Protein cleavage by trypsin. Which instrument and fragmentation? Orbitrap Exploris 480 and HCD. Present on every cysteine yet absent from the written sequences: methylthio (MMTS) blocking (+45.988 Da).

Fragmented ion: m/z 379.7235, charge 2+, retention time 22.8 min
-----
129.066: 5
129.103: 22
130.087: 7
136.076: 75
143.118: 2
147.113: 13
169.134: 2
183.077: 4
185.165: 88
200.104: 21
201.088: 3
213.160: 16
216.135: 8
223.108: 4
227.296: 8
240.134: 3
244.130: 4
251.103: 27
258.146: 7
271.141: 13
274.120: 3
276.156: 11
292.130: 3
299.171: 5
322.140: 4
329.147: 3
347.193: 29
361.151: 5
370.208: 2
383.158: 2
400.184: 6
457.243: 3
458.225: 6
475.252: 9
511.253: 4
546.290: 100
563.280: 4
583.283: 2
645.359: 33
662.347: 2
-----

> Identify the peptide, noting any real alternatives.
LVAQAEK - very high

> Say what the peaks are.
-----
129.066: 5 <n/a>
129.103: 22 <y1-H2O>
130.087: 7 <y1-NH3>
136.076: 75 <n/a>
143.118: 2 <n/a>
147.113: 13 <y1>
169.134: 2 <n/a>
183.077: 4 <internal AE-H2O>
185.165: 88 <a2>
200.104: 21 <internal AQ>
201.088: 3 <internal AE>
213.160: 16 <b2>
216.135: 8 <n/a>
223.108: 4 <n/a>
227.296: 8 <n/a>
240.134: 3 <n/a>
244.130: 4 <n/a>
251.103: 27 <n/a>
258.146: 7 <y2-H2O>
271.141: 13 <internal AQA>
274.120: 3 <n/a>
276.156: 11 <y2>
292.130: 3 <n/a>
299.171: 5 <internal VAQ>
322.140: 4 <n/a>
329.147: 3 <internal QAE>
347.193: 29 <y3>
361.151: 5 <n/a>
370.208: 2 <internal VAQA>
383.158: 2 <n/a>
400.184: 6 <internal AQAE>
457.243: 3 <y4-H2O>
458.225: 6 <y4-NH3>
475.252: 9 <y4>
511.253: 4 <n/a>
546.290: 100 <y5>
563.280: 4 <n/a>
583.283: 2 <n/a>
645.359: 33 <y6>
662.347: 2 <n/a>
-----

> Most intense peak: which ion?
Ion y5 is the peak at m/z 546.290: the last 5 residues (AQAEK), charge 1+.

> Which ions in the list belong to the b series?
b2.

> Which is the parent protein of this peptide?
DEAD-box ATP-dependent RNA helicase 28 (RH28, Q9ZRZ8), residues 609 to 615 (other genes whose proteins hold it: 4).

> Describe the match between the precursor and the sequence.
Taking 379.7240 as the calculated m/z, the error equals -1.3 ppm.